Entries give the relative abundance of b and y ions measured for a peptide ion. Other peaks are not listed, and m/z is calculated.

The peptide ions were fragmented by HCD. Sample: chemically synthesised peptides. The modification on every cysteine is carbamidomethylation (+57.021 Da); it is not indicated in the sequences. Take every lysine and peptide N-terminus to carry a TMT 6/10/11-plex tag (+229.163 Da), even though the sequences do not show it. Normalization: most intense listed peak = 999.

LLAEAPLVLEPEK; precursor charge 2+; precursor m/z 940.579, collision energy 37
343.254(460) "b1"
376.276(310) "y1"
456.338(370) "b2"
505.318(30) "y2"
527.375(300) "b3"
602.371(999) "y3"
656.418(679) "b4"
727.455(500) "b5"
731.414(160) "y4"
824.508(40) "b6"
844.498(150) "y5"
937.592(140) "b7"
943.566(60) "y6"
1036.660(110) "b8"
1056.650(20) "y7"
1149.745(60) "b9"
1153.703(170) "y8"
1224.740(50) "y9"
1278.787(60) "b10"
1353.783(20) "y10"
1424.820(30) "y11"
1537.904(20) "y12"

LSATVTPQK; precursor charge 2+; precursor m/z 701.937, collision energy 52
343.254(789) "b1"
376.276(699) "y1"
430.286(999) "b2"
487.298(90) "y7 2+"
501.323(779) "b3"
504.334(180) "y2"
601.387(460) "y3"
602.371(879) "b4"
701.440(110) "b5"
702.435(90) "y4"
802.487(60) "b6"

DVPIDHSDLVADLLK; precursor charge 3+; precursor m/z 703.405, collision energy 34
345.197(80) "b1"
376.276(460) "y1"
444.266(130) "b2"
453.748(270) "b6 2+"
489.360(340) "y2"
497.264(180) "b7 2+"
541.318(20) "b3"
554.777(999) "b8 2+"
602.444(180) "y3"
611.319(360) "b9 2+"
654.402(40) "b4"
660.854(110) "b10 2+"
696.372(30) "b11 2+"
717.471(140) "y4"
753.885(90) "b12 2+"
769.429(130) "b5"
788.508(250) "y5"
810.428(10) "b13 2+"
887.576(90) "y6"
906.488(10) "b6"

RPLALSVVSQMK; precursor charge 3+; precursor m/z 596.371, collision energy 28
318.191(50) "y3 2+"
334.226(20) "b4 2+"
361.707(90) "y4 2+"
376.276(350) "y1"
386.271(20) "b1"
390.768(40) "b5 2+"
411.241(50) "y5 2+"
434.284(160) "b6 2+"
483.324(40) "b2"
483.819(589) "b7 2+"
507.316(500) "y2"
533.353(999) "b8 2+"
576.869(460) "b9 2+"
635.375(240) "y3"
640.898(330) "b10 2+"
667.445(10) "b4"
706.418(140) "b11 2+"
722.407(559) "y4"
780.529(20) "b5"
821.475(140) "y5"
867.561(40) "b6"
920.544(10) "y6"
966.630(100) "b7"
1007.576(20) "y7"
1065.698(70) "b8"
1152.730(20) "b9"

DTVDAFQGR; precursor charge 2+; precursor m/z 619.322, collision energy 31
175.119(160) "y1"
232.140(60) "y2"
345.197(210) "b1"
360.199(30) "y3"
446.245(100) "b2"
507.267(30) "y4"
545.313(100) "b3"
578.305(969) "y5"
660.340(999) "b4"
693.331(110) "y6"
731.377(509) "b5"
792.400(80) "y7"
878.446(270) "b6"
893.448(320) "y8"
1006.504(100) "b7"
1063.526(110) "b8"

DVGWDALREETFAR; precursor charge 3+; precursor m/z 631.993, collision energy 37
175.119(454) "y1"
345.197(182) "b1"
393.224(45) "y3"
444.266(91) "b2"
494.272(136) "y4"
501.287(136) "b3"
546.793(999) "y9 2+"
571.811(45) "b8 2+"
623.315(91) "y5"
687.366(91) "b4"
700.854(136) "b10 2+"
725.857(45) "y12 2+"
751.378(182) "b11 2+"
752.357(182) "y6"
775.392(227) "y13 2+"
802.393(500) "b5"
824.912(136) "b12 2+"
860.431(91) "b13 2+"
873.430(136) "b6"

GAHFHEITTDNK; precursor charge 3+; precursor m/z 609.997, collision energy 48
120.081(230) "immonium F"
248.147(130) "b3 2+"
287.192(140) "b1"
321.682(30) "b4 2+"
358.229(599) "b2"
376.276(120) "y1"
390.211(100) "b5 2+"
454.732(80) "b6 2+"
490.319(240) "y2"
495.288(999) "b3"
605.346(70) "y3"
642.356(380) "b4"
706.393(50) "y4"
779.415(10) "b5"
807.441(50) "y5"
920.525(10) "y6"

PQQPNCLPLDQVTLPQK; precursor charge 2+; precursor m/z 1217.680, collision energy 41
327.223(40) "b1"
376.276(609) "y1"
455.282(779) "b2"
504.334(170) "y2"
583.340(929) "b3"
601.387(999) "y3"
680.393(50) "b4"
714.471(100) "y4"
794.436(250) "b5"
815.519(60) "y5"
914.587(20) "y6"
954.466(370) "b6"
1067.551(210) "b7"
1157.673(10) "y8"
1277.687(20) "b9"
1367.810(10) "y10"
1392.714(70) "b10"
1520.773(20) "b11"

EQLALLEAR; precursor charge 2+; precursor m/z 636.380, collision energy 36
175.119(390) "y1"
246.156(999) "y2"
359.213(240) "b1"
375.199(40) "y3"
487.271(260) "b2"
488.283(70) "y4"
600.355(270) "b3"
601.367(90) "y5"
671.393(639) "b4"
672.404(190) "y6"
784.477(709) "b5"
785.488(200) "y7"
897.561(330) "b6"
913.547(230) "y8"
1026.603(400) "b7"
1097.640(90) "b8"

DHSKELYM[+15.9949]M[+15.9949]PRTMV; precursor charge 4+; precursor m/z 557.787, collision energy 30
118.086(140) "y1"
241.632(130) "b2 2+"
249.127(10) "y2"
285.148(200) "b3 2+"
302.168(20) "y5 2+"
309.520(130) "b4 3+"
345.197(270) "b1"
352.534(999) "b5 3+"
390.229(959) "b6 3+"
444.583(669) "b7 3+"
449.203(30) "y7 2+"
463.777(100) "b4 2+"
482.256(390) "b2"
493.595(220) "b8 3+"
506.276(40) "y4"
528.298(480) "b5 2+"
530.735(10) "y8 2+"
542.607(30) "b9 3+"
569.288(569) "b3"
584.840(559) "b6 2+"
603.328(230) "y5"
626.992(20) "b11 3+"
660.674(90) "b12 3+"
666.372(420) "b7 2+"
704.354(190) "b13 3+"
739.889(40) "b8 2+"
750.364(70) "y6"
897.399(100) "y7"
1060.462(30) "y8"

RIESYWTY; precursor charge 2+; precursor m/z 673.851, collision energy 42
182.081(999) "y1"
283.129(400) "y2"
358.219(689) "b4 2+"
386.271(609) "b1"
439.750(380) "b5 2+"
499.355(100) "b2"
532.790(150) "b6 2+"
628.398(679) "b3"
715.430(859) "b4"
878.493(969) "b5"
1064.573(130) "b6"

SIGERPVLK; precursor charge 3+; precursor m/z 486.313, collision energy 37
245.184(20) "y2 2+"
317.202(170) "b1"
343.244(200) "y4 2+"
376.276(549) "y1"
386.729(839) "b5 2+"
421.295(200) "y5 2+"
430.286(260) "b2"
484.790(40) "b7 2+"
487.308(240) "b3"
489.360(779) "y2"
514.327(110) "y7 2+"
541.332(100) "b8 2+"
570.869(120) "y8 2+"
588.428(170) "y3"
616.350(350) "b4"
685.481(999) "y4"